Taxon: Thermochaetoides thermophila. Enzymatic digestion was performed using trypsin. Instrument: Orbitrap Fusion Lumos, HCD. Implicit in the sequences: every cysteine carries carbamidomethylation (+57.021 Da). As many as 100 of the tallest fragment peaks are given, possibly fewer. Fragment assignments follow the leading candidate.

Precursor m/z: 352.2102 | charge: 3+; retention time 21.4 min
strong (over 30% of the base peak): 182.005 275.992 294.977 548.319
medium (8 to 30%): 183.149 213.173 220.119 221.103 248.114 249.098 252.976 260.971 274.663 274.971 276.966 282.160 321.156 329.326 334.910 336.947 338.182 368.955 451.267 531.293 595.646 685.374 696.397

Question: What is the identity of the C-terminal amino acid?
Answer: R (arginine).

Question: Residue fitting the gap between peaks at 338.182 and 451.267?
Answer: Observed 113.085, residue mass 113.084, matched to leucine or isoleucine (L/I).

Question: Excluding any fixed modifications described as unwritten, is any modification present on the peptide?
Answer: The answer is no.

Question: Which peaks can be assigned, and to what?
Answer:
338.182  y2 +YR
451.267  y3 +L
548.319  y4 +P
274.663  y4^2
685.374  y5 +H
321.156  y2-NH3
531.293  y4-NH3

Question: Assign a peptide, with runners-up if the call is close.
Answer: LKQHPLYR, probability 0.99

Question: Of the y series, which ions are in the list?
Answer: y2, y3, y4 and y5.

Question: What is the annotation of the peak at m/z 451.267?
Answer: Ion: y3. m/z: 451.267. Corresponds to the last 3 residues (LYR), charge 1+.

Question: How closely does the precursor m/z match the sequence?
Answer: Theoretical m/z 352.2101; mass error +0.4 ppm.